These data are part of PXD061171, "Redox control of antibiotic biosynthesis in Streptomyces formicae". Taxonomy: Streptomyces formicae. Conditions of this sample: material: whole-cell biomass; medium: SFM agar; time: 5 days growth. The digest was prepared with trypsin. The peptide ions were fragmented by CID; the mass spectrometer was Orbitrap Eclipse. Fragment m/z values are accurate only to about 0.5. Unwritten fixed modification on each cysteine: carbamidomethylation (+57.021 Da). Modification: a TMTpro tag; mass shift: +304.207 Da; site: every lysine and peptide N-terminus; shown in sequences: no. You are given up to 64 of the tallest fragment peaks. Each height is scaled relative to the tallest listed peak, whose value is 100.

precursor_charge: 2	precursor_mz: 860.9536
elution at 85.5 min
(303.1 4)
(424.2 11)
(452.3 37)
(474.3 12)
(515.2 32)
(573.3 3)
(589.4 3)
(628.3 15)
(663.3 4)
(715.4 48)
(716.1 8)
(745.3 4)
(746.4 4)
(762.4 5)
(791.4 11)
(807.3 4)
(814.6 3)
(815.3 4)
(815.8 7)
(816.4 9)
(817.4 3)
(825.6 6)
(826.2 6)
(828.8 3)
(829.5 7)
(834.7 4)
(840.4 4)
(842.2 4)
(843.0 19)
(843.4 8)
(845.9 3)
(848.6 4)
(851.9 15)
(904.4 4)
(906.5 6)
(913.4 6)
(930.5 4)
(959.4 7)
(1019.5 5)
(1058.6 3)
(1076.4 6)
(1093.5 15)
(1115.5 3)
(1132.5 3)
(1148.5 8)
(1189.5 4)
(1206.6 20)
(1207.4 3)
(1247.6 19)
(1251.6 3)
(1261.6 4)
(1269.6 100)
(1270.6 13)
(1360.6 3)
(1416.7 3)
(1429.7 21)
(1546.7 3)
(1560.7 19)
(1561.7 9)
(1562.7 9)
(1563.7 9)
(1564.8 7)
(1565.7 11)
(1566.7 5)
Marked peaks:
mz,ion
474.3,y3
589.4,y4
815.3,y6
959.4,y8
1058.6,y9
1115.5,y10
1269.6,y12
452.3,b1
663.3,b4
762.4,b5
906.5,b7
1132.5,b9
1247.6,b10
1360.6,b11
1546.7,b12
1251.6,y12-H2O
424.2,a1
791.4,a6
851.9,precursor-H2O++
1270.6,y12 13C
Peptide: FPGGVGSPEDLWR
Est. probability: 99%
Calculated monoisotopic mass: 1719.8905 Da | Mass error: +1.2 ppm | Backbone bonds with an ion: 9 of 12 | Organism: Streptomyces formicae | Observed mass: 1719.893 Da